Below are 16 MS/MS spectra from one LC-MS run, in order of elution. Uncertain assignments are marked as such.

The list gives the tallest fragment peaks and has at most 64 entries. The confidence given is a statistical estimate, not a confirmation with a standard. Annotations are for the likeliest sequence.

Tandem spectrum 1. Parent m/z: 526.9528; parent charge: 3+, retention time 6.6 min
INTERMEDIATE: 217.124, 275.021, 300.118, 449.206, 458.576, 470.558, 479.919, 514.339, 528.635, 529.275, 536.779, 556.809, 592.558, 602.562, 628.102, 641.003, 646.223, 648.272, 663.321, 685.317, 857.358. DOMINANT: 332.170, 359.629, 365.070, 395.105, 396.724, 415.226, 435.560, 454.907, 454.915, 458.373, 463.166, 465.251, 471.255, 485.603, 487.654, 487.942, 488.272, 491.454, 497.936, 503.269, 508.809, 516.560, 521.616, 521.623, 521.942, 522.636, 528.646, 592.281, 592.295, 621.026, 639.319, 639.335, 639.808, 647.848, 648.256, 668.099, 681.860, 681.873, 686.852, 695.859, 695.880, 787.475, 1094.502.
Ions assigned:
787.475	y(7)+
592.281	b(5)+
663.321	b(6)+ +A
639.319	b(11)++
695.859	b(12)++ +L
686.852	b(12)-H2O++
Assignment: YRGSQAESNRKLVA
Match probability: 90%
PTMs: none
Elemental formula: C66H111N23O22
Mass error: +5.8 ppm
Matched intensity: 12%
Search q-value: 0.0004
Residues the ladder does not order: Y1-Q5, S8-K11, V13-A14

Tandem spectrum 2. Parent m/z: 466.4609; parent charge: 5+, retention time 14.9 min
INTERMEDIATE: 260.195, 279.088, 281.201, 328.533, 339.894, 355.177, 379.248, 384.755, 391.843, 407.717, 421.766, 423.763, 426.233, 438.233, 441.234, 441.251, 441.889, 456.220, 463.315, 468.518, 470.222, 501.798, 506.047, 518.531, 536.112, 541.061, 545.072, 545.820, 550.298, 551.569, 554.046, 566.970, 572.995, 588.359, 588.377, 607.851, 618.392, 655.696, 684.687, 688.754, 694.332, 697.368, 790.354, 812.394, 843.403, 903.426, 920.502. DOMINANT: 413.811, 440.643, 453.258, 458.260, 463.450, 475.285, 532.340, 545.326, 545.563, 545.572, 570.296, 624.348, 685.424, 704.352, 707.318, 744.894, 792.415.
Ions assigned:
260.195	y(2)+ +KL
475.285	y(4)+ +QS
588.377	y(5)+ +L
685.424	y(6)+ +P
532.340	y(9)++ +HLK
624.348	y(15)+++
458.260	b(4)+
441.234	b(4)-NH3+
Assignment: KTEVHESYYKHLKPLQSKL
Match probability: 90%
PTMs: none
Elemental formula: C107H170N28O30
Mass error: +1.9 ppm
Matched intensity: 18%
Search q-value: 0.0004
Residues the ladder does not order: K1-V4, H5-K10, H11-K13, Q16-S17, K18-L19

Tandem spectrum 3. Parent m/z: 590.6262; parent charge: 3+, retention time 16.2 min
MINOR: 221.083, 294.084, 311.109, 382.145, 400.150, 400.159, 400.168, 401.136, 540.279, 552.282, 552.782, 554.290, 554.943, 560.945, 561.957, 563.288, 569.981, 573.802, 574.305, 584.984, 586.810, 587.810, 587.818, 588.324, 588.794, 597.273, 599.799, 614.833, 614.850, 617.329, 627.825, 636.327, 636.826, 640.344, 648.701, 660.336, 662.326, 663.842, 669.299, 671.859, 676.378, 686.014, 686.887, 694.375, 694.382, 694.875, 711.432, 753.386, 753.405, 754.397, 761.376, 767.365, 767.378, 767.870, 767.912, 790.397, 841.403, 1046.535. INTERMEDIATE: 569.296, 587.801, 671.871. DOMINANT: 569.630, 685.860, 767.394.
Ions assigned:
400.150	y(3)+ +YM(ox)A
1046.535	b(10)+
552.282	b(11)++ +G
587.801	b(12)++ +A
636.327	b(13)++ +P
685.860	b(14)++ +V
767.394	b(15)++ +Y
382.145	y(3)-H2O+
660.336	y(7)-CH4SO+
569.296	precursor-CH4SO+++
552.782	b(11)++ isotope
569.630	precursor-CH4SO+++ isotope
636.826	b(13)++ isotope
Assignment: KGNYAERVGAGAPVYM(ox)A
Match probability: 90%
PTMs: oxidation on M16
Elemental formula: C77H120N22O24S
Mass error: +0.1 ppm
Matched intensity: 61%
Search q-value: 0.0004
Residues the ladder does not order: K1-A10, M16-A17

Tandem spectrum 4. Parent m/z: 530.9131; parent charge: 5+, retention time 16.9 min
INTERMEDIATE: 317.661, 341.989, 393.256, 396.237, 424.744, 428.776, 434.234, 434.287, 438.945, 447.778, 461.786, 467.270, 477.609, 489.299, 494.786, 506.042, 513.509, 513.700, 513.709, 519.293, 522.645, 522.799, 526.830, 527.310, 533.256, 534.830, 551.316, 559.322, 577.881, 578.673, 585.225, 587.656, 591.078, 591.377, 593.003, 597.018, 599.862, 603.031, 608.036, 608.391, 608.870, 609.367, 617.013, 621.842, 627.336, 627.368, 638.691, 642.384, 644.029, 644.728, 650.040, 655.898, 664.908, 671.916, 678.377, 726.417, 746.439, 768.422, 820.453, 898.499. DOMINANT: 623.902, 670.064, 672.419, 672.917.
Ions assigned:
428.776	y(7)++
534.830	b(9)++
591.377	b(10)++ +I
664.908	b(11)++ +F
746.439	b(12)++ +Y
726.417	y(12)-H2O++
461.786	b(8)-H2O++
655.898	b(11)-H2O++
527.310	precursor-H2O^5
Assignment: LRKLEKDGKIFYTTTPVKKWKA
Match probability: 60%

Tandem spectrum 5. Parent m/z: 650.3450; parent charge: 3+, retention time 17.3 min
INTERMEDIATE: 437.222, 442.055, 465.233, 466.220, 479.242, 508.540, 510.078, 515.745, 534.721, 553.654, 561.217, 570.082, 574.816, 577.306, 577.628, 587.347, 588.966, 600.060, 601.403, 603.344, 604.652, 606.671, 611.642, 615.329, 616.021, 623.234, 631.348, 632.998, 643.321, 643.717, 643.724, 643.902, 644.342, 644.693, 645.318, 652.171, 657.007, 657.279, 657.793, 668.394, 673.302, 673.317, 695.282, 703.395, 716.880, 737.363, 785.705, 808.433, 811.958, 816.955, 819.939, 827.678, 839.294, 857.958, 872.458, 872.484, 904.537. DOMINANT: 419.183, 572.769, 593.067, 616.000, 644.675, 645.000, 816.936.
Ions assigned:
601.403	y(5)+
816.936	y(15)++
673.302	b(6)+
808.433	y(15)-NH3++
872.484	y(16)-NH3++
479.242	b(9)-H2O++
645.318	a(6)+
644.342	precursor-H2O+++
644.675	precursor-NH3+++
Assignment: GMKNNQSKSANSTLRLLS
Match probability: 60%

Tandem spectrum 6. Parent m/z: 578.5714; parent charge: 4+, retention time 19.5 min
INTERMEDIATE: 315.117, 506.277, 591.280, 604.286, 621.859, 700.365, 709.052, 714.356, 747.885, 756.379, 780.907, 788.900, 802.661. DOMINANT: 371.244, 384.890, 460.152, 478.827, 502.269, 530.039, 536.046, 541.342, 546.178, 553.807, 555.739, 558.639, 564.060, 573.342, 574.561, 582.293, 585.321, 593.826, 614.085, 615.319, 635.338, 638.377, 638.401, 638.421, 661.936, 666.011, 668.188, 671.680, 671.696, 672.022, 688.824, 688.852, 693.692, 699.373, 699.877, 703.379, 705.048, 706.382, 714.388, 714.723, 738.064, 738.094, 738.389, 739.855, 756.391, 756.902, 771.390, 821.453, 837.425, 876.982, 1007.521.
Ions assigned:
371.244	y(3)+ +PRV
541.342	y(5)+ +AV
638.401	y(6)+ +P
635.338	y(11)++
699.373	y(12)++ +Q
756.391	y(13)++ +N
876.982	y(15)++ +LK
671.680	y(17)+++ +ME
714.388	y(18)+++ +K
738.064	y(19)+++ +A
837.425	b(14)++
747.885	y(13)-NH3++
699.877	b(12)-H2O++
700.365	b(12)-NH3++
502.269	internal KMEL
714.723	y(18)+++ isotope
Assignment: VAKMELKNQSRMQEPAVPRV
Match probability: 99%
PTMs: none
Elemental formula: C98H171N31O29S2
Mass error: +11.4 ppm
Matched intensity: 33%
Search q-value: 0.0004
Residues the ladder does not order: M4-E5, L6-K7, S10-E14, A16-V17, P18-V20

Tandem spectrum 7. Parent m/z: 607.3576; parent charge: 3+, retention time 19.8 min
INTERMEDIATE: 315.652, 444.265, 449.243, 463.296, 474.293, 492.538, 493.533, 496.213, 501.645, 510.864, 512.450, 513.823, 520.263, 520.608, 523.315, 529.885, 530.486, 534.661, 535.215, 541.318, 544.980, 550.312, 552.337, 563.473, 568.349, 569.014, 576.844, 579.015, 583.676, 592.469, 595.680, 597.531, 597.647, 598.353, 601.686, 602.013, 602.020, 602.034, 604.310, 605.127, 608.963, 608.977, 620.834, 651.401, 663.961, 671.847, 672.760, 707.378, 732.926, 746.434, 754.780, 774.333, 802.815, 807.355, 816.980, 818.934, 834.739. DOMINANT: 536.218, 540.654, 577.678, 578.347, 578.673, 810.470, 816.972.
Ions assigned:
746.434	y(13)++
810.470	y(14)++ +K
578.347	y(15)+++ +I
463.296	b(8)++
513.823	b(9)++ +T
601.686	precursor-NH3+++
602.020	precursor-NH3+++ isotope
Assignment: SIKNIQKITKSMKMVA
Match probability: 90%
PTMs: none
Elemental formula: C79H146N22O22S2
Mass error: +4.7 ppm
Matched intensity: 16%
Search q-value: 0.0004
Residues the ladder does not order: N4-I8, K10-A16

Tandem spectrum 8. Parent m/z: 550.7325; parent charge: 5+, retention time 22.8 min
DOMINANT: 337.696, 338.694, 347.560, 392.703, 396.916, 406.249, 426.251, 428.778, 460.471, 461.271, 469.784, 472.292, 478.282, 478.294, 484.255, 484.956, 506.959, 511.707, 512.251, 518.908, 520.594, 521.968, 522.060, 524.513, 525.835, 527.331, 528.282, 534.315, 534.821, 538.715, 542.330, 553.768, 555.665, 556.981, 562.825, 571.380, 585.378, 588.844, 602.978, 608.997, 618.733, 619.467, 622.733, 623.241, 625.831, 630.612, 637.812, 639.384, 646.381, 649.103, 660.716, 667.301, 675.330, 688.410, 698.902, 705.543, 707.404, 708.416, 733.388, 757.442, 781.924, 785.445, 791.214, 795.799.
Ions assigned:
585.378	y(10)++
660.716	y(17)+++
527.331	b(4)+
478.294	b(8)++
534.821	b(9)++ +I
469.784	b(8)-NH3++
525.835	b(9)-H2O++
781.924	b(13)-H2O++
Assignment: RKLEKDGKIFYTTTPVKKWKAVL
Match probability: 60%

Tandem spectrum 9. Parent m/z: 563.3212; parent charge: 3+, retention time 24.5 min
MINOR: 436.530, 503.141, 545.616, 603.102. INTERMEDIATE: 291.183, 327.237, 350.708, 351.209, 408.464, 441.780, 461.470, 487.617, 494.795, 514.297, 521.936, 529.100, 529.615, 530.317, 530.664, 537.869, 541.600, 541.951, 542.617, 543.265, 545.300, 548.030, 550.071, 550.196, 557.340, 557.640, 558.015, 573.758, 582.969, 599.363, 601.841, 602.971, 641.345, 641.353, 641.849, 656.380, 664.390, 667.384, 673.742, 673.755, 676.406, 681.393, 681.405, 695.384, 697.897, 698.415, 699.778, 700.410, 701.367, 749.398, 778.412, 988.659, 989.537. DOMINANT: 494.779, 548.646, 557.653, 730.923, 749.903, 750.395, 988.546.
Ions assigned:
778.412	y(6)+
988.546	y(8)+ +PL
494.779	y(8)++
545.300	y(9)++ +T
601.841	y(10)++ +L
599.363	b(5)+
700.410	b(6)+ +T
350.708	b(6)++
641.345	b(11)++
697.897	b(12)++ +L
291.183	b(5)-H2O++
557.640	precursor-NH3+++
Assignment: SRNKLTPLDQQLFK
Match probability: 90%
PTMs: none
Elemental formula: C75H126N22O22
Mass error: +0.0 ppm
Matched intensity: 23%
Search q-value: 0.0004
Residues the ladder does not order: S1-K4, P7-L8, D9-Q11, F13-K14

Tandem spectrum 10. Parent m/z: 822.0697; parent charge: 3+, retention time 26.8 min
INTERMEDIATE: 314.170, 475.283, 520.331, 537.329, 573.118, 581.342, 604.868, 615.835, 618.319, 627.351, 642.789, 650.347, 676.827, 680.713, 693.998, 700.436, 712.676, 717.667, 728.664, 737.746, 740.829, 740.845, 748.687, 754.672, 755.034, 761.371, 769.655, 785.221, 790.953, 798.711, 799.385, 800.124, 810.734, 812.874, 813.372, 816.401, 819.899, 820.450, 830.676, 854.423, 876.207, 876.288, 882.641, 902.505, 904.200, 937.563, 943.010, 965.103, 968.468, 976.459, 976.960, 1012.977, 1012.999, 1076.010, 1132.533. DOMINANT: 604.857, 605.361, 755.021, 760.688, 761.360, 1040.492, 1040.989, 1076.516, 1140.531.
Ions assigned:
740.845	y(12)++
854.423	y(14)++ +VK
976.459	y(16)++ +ED
1040.492	y(18)++ +GA
1076.010	y(19)++ +A
1140.531	y(20)++ +E
760.688	y(20)+++
314.170	b(3)+ +AIE
976.960	y(16)++ isotope
1040.989	y(18)++ isotope
Assignment: AIEAGAEDVKEAEDEEEKNLFK
Match probability: 90%
PTMs: none
Elemental formula: C105H166N26O42
Mass error: +8.9 ppm
Matched intensity: 23%
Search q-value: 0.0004
Residues the ladder does not order: A1-I2, G5-A6, E7-D8, V9-K10, E11-K22

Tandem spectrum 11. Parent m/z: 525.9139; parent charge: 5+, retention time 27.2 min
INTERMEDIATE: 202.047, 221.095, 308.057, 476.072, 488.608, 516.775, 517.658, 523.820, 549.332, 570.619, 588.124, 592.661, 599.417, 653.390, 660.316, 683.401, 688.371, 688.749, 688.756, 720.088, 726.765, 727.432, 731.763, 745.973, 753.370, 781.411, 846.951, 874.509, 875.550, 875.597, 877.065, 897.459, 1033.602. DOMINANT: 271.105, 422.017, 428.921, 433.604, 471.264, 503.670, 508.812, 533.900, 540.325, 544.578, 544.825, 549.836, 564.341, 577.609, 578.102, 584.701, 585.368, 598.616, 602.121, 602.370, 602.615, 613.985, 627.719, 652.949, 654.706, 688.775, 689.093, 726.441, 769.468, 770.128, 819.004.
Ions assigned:
599.417	y(10)++
819.004	y(13)++ +EFY
875.550	y(14)++ +L
688.756	y(17)+++ +GKE
731.763	y(18)+++ +E
769.468	y(19)+++ +L
221.095	b(2)+ +GY
745.973	y(12)-NH3++
689.093	y(17)+++ isotope
Assignment: GYVLEGKELEFYLRKIKARKGK
Match probability: 90%
PTMs: none
Elemental formula: C122H201N33O31
Mass error: +6.3 ppm
Matched intensity: 13%
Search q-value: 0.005
Residues the ladder does not order: G1-Y2, G6-E8, E10-Y12, L13-K22

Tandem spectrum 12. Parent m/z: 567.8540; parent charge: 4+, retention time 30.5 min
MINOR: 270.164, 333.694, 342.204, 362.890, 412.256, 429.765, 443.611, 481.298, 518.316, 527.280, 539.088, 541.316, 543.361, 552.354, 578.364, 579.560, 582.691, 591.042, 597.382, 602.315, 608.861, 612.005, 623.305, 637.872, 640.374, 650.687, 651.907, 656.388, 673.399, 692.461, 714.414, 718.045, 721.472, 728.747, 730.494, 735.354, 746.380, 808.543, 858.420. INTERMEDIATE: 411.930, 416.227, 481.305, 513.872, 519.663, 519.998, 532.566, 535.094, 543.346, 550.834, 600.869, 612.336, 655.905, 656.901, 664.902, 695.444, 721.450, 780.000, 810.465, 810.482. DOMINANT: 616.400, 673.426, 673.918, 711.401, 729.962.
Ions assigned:
730.494	y(6)+
616.400	y(10)++
673.426	y(11)++ +N
729.962	y(12)++ +L
519.998	y(13)+++ +V
527.280	b(5)+
640.374	b(6)+ +L
711.401	b(7)+ +A
810.465	b(8)+ +V
664.902	y(11)-NH3++
721.450	y(12)-NH3++
412.256	internal PKVS
Assignment: DPKVSLAVLNPYIKRTVKVK
Match probability: 90%
PTMs: none
Elemental formula: C105H182N28O27
Mass error: +6.2 ppm
Matched intensity: 41%
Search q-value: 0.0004
Residues the ladder does not order: D1-S5, P11-K14, R15-K20

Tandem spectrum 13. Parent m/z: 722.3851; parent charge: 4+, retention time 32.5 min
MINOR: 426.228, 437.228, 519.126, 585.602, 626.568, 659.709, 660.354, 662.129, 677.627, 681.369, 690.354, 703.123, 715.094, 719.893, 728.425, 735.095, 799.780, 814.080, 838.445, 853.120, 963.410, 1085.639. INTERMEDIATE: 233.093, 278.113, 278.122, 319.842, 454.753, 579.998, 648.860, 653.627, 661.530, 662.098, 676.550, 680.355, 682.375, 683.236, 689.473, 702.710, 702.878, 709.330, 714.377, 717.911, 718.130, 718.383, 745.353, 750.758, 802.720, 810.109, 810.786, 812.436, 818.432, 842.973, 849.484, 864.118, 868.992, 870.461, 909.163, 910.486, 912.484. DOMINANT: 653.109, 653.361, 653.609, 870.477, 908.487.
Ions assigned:
908.487	y(7)+
454.753	y(7)++
868.992	y(14)++
750.758	y(18)+++
799.780	y(19)+++ +F
870.477	y(21)+++ +PD
653.109	y(21)++++
278.113	b(2)+ +YN
660.354	b(16)+++
718.130	precursor-NH3++++
745.353	internal PDFEKQ
653.361	y(21)++++ isotope
653.609	y(21)++++ 2nd isotope
718.383	precursor-NH3++++ isotope
Assignment: YNPDFEKQKPEFLKTIPEKMKLY
Match probability: 60%

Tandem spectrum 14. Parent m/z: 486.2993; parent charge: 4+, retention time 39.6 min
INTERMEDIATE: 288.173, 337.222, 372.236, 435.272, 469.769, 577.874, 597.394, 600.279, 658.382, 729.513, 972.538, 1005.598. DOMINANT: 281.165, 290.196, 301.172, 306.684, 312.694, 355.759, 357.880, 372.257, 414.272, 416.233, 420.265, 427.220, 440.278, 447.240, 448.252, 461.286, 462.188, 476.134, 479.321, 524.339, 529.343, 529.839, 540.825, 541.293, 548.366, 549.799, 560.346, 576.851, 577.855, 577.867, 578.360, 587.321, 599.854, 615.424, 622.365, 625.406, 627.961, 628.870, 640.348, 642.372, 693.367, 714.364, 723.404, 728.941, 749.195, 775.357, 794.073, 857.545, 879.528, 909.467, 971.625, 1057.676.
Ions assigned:
615.424	y(5)+
857.545	y(7)+ +EL
1057.676	y(9)+ +SL
529.343	y(9)++
577.855	y(10)++ +P
972.538	b(9)+
420.265	y(7)-H2O++
625.406	y(11)-H2O++
587.321	b(5)-NH3+
529.839	y(9)++ isotope
578.360	y(10)++ isotope
Assignment: QVFKTALPSLELKLNLK
Match probability: 90%
PTMs: none
Elemental formula: C91H156N22O24
Mass error: +0.9 ppm
Matched intensity: 19%
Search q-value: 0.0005
Residues the ladder does not order: Q1-L7, E11-L12, K13-K17

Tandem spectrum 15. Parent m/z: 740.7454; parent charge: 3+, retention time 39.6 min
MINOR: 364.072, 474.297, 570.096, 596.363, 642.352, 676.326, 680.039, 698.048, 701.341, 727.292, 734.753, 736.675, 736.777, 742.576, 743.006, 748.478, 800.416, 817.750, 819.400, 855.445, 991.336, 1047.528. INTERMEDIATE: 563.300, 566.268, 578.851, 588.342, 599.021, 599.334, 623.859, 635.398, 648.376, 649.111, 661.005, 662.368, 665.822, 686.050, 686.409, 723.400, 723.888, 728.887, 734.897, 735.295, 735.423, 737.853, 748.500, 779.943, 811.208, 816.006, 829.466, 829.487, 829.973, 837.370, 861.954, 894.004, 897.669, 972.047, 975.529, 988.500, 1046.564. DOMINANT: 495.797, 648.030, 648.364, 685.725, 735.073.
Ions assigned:
563.300	y(4)+
662.368	y(5)+ +V
975.529	y(8)+ +AEL
1046.564	y(9)+ +A
861.954	y(15)++
698.048	y(18)+++ +LQK
635.398	b(5)+
748.478	b(6)+ +I
495.797	b(8)++ +QN
723.400	b(13)++
779.943	b(14)++ +L
829.466	b(15)++ +V
734.753	precursor-H2O+++
735.073	precursor-NH3+++
829.973	b(15)++ isotope
Assignment: KLQKHIQNPSAAELVHFLF
Match probability: 99%
PTMs: none
Elemental formula: C104H162N28O26
Mass error: -3.2 ppm
Matched intensity: 24%
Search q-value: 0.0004
Residues the ladder does not order: L2-K4, Q7-N8, P9-S10, A12-E13, H16-F19

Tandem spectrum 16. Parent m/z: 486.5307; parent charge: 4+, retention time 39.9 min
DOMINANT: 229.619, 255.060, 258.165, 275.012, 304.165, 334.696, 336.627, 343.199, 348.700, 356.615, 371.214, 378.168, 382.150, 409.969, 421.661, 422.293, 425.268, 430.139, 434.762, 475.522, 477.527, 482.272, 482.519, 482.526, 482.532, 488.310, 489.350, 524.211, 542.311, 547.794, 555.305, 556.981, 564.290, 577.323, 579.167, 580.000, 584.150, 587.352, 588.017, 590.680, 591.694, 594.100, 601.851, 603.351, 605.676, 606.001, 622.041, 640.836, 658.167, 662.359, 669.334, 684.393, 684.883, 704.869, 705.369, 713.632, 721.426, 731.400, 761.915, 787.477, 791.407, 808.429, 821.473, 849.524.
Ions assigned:
721.426	y(6)+
849.524	y(7)+ +K
425.268	y(7)++
821.473	y(13)++
590.680	y(14)+++ +K
577.323	b(4)+
547.794	b(8)++
704.869	b(11)++ +KAD
601.851	y(10)-NH3++
482.272	precursor-NH3++++
482.519	precursor-NH3++++ isotope
482.526	precursor-NH3++++ isotope
705.369	b(11)++ isotope
Assignment: (ac)-MKKFFQEIKADIKFK
Match probability: 90%
PTMs: acetylation on the N-terminus
Elemental formula: C93H147N21O22S
Mass error: +9.6 ppm
Matched intensity: 25%
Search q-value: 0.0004
Residues the ladder does not order: K3-F4, F5-I8, A10-D11, I12-K15

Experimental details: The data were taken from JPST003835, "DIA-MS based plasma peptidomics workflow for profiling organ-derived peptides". The sample was prepared from Mus musculus. The spectra come from peptides that were not subjected to protease digestion. Tandem mass spectra were obtained on timsTOF HT.